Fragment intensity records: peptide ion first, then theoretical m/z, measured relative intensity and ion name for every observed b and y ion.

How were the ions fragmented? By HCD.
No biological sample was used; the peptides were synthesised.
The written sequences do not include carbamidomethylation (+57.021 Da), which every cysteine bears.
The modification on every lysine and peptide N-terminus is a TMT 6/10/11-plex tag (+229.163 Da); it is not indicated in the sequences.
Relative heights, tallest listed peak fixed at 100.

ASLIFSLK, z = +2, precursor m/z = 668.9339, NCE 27
	301.207 [54] "b1"
	376.276 [77] "y1"
	388.239 [26] "b2"
	489.360 [24] "y2"
	501.323 [69] "b3"
	576.392 [51] "y3"
	614.407 [100] "b4"
	723.460 [87] "y4"
	761.476 [34] "b5"
	836.544 [48] "y5"
	848.508 [19] "b6"
	949.628 [11] "y6"
	961.592 [18] "b7"
	1036.660 [36] "y7"

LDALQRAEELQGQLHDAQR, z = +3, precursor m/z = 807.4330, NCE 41
	175.119 [85] "y1"
	303.178 [11] "y2"
	343.254 [23] "b1"
	374.215 [89] "y3"
	458.281 [100] "b2"
	463.785 [6] "b6 2+"
	489.242 [17] "y4"
	529.318 [78] "b3"
	563.825 [11] "b8 2+"
	626.300 [12] "y5"
	628.346 [24] "b9 2+"
	642.402 [47] "b4"
	684.888 [7] "b10 2+"
	739.385 [9] "y6"
	748.917 [9] "b11 2+"
	770.461 [24] "b5"
	777.428 [9] "b12 2+"
	841.457 [6] "b13 2+"
	867.443 [3] "y7"
	924.465 [12] "y8"
	1052.523 [6] "y9"
	1165.607 [6] "y10"
	1294.650 [3] "y11"
	1368.768 [3] "b10"
	1494.729 [3] "y13"

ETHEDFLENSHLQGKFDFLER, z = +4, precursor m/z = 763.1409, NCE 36
	175.119 [20] "y1"
	299.163 [14] "b3 2+"
	304.162 [2] "y2"
	359.213 [7] "b1"
	363.685 [14] "b4 2+"
	417.246 [2] "y3"
	421.198 [100] "b5 2+"
	460.260 [8] "b2"
	494.732 [42] "b6 2+"
	540.302 [6] "y11 3+"
	551.274 [11] "b7 2+"
	564.314 [25] "y4"
	569.312 [5] "y12 3+"
	592.337 [1] "y7 2+"
	597.319 [12] "b3"
	607.327 [3] "y13 3+"
	615.796 [12] "b8 2+"
	620.848 [12] "y8 2+"
	650.341 [2] "y14 3+"
	672.817 [6] "b9 2+"
	679.341 [3] "y5"
	684.877 [22] "y9 2+"
	688.035 [2] "y15 3+"
	716.333 [6] "b10 2+"
	726.362 [6] "b4"
	737.058 [1] "y16 3+"
	741.419 [32] "y10 2+"
	775.401 [1] "y17 3+"
	784.863 [4] "b11 2+"
	809.949 [18] "y11 2+"
	818.415 [1] "y18 3+"
	826.409 [4] "y6"
	829.417 [5] "b17 3+"
	841.389 [20] "b5"
	853.465 [14] "y12 2+"
	878.439 [1] "b18 3+"
	905.434 [2] "b13 2+"
	910.486 [20] "y13 2+"
	959.148 [4] "b20 3+"
	975.008 [22] "y14 2+"
	988.457 [9] "b6"
	1031.550 [10] "y15 2+"
	1101.541 [5] "b7"
	1105.084 [5] "y16 2+"
	1162.597 [4] "y17 2+"
	1227.119 [3] "y18 2+"
	1230.584 [5] "b8"
	1240.689 [4] "y8"
	1344.627 [3] "b9"
	1368.747 [5] "y9"
	1431.659 [2] "b10"
	1481.831 [2] "y10"

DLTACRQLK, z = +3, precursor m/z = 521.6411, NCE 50
	345.197 [100] "b1"
	376.276 [66] "y1"
	458.281 [40] "b2"
	473.753 [4] "b6 2+"
	489.360 [25] "y2"
	559.329 [40] "b3"
	609.863 [9] "y8 2+"
	617.418 [10] "y3"
	630.366 [21] "b4"
	790.397 [9] "b5"

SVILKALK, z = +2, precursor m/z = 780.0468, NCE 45
	317.202 [76] "b1"
	376.276 [45] "y1"
	416.271 [100] "b2"
	459.331 [2] "y4 2+"
	489.360 [22] "y2"
	500.352 [11] "b5 2+"
	515.873 [4] "y5 2+"
	529.355 [84] "b3"
	535.871 [3] "b6 2+"
	560.397 [31] "y3"
	572.415 [2] "y6 2+"
	642.439 [44] "b4"
	917.655 [17] "y4"
	999.697 [32] "b5"
	1030.739 [12] "y5"
	1070.734 [15] "b6"
	1143.823 [7] "y6"
	1183.818 [4] "b7"
	1242.891 [3] "y7"

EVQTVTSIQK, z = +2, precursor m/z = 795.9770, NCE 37
	359.213 [100] "b1"
	376.276 [50] "y1"
	458.281 [51] "b2"
	504.334 [49] "y2"
	586.340 [54] "b3"
	617.418 [19] "y3"
	687.387 [52] "b4"
	704.450 [33] "y4"
	786.456 [36] "b5"
	805.498 [49] "y5"
	887.504 [24] "b6"
	904.567 [23] "y6"
	974.536 [23] "b7"
	1005.614 [26] "y7"
	1087.620 [8] "b8"
	1133.673 [18] "y8"
	1215.678 [9] "b9"
	1232.741 [14] "y9"

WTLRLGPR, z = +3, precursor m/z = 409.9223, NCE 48
	136.589 [3] "y2 2+"
	175.119 [100] "y1"
	272.172 [23] "y2"
	329.193 [53] "y3"
	356.235 [3] "y6 2+"
	393.745 [20] "b4 2+"
	406.759 [7] "y7 2+"
	416.250 [88] "b1"
	442.277 [49] "y4"
	517.297 [61] "b2"
	630.381 [12] "b3"

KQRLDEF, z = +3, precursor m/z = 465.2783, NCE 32
	166.086 [100] "y1"
	294.218 [27] "b1 2+"
	358.247 [27] "b2 2+"
	436.298 [18] "b3 2+"
	492.840 [9] "b4 2+"
	550.353 [45] "b5 2+"
	614.874 [27] "b6 2+"
	807.400 [9] "y6"

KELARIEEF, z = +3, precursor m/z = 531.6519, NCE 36
	166.086 [100] "y1"
	294.218 [32] "b1 2+"
	358.739 [91] "b2 2+"
	415.281 [77] "b3 2+"
	450.800 [55] "b4 2+"
	528.850 [23] "b5 2+"
	649.913 [14] "b7 2+"
	693.357 [18] "y5"
	714.435 [14] "b8 2+"
	764.394 [41] "y6"
	877.478 [73] "y7"
	1006.520 [68] "y8"

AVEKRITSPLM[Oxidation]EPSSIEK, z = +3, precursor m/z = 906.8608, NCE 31
	301.207 [11] "b1"
	376.276 [56] "y1"
	505.318 [33] "y2"
	529.318 [22] "b3"
	672.424 [22] "b8 2+"
	705.434 [22] "y4"
	777.493 [11] "b10 2+"
	792.466 [11] "y5"
	851.010 [11] "b11 2+"
	889.519 [100] "y6"
	915.532 [33] "b12 2+"
	1018.562 [11] "y7"
	1172.153 [11] "b17 2+"

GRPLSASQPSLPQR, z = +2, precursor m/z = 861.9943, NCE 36
	175.119 [50] "y1"
	400.230 [21] "y3"
	443.293 [43] "b2"
	513.798 [14] "b8 2+"
	605.841 [43] "b10 2+"
	662.383 [29] "b11 2+"
	697.399 [21] "y6"
	774.938 [14] "b13 2+"
	983.527 [7] "y9"
	1026.589 [21] "b8"
	1070.559 [7] "y10"
	1210.674 [14] "b10"
	1280.696 [100] "y12"
	1323.758 [29] "b11"
	1548.870 [21] "b13"

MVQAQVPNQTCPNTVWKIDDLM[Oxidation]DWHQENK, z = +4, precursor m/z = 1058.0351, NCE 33
	361.211 [7] "b1"
	376.276 [11] "y1"
	442.743 [15] "y5 2+"
	460.279 [10] "b2"
	490.319 [11] "y2"
	535.783 [16] "y6 2+"
	588.338 [18] "b3"
	593.296 [4] "y7 2+"
	619.361 [17] "y3"
	659.375 [14] "b4"
	723.356 [5] "y9 2+"
	747.420 [27] "y4"
	780.869 [4] "y10 2+"
	787.433 [62] "b5"
	884.479 [13] "y5"
	886.502 [100] "b6"
	915.135 [8] "y18 3+"
	968.479 [3] "y19 3+"
	1002.161 [3] "y20 3+"
	1070.558 [8] "y6"
	1073.554 [4] "y13 2+"
	1097.598 [3] "b8"
	1115.213 [11] "y23 3+"
	1148.236 [3] "y24 3+"
	1166.594 [5] "y14 2+"
	1225.656 [3] "b9"
	1372.199 [13] "y18 2+"
	1452.215 [4] "y19 2+"
	1486.734 [3] "b11"

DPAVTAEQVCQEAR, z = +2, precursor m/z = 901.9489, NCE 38
	175.119 [15] "y1"
	246.156 [20] "y2"
	345.197 [100] "b1"
	375.199 [2] "y3"
	442.250 [5] "b2"
	503.257 [3] "y4"
	513.287 [20] "b3"
	612.355 [15] "b4"
	663.288 [4] "y5"
	713.403 [7] "b5"
	762.356 [3] "y6"
	784.440 [5] "b6"
	890.415 [9] "y7"
	913.483 [7] "b7"
	1019.457 [3] "y8"
	1041.541 [5] "b8"
	1090.495 [7] "y9"
	1140.610 [2] "b9"
	1191.542 [8] "y10"
	1290.611 [3] "y11"
	1361.648 [2] "y12"
	1458.701 [20] "y13"
	1557.742 [1] "b12"

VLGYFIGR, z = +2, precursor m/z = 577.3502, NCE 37
	175.119 [49] "y1"
	232.140 [11] "y2"
	329.239 [58] "b1"
	345.224 [7] "y3"
	442.323 [23] "b2"
	492.293 [9] "y4"
	499.344 [43] "b3"
	655.356 [8] "y5"
	662.407 [100] "b4"
	712.378 [40] "y6"
	809.476 [92] "b5"
	825.462 [73] "y7"
	922.560 [17] "b6"
	979.581 [19] "b7"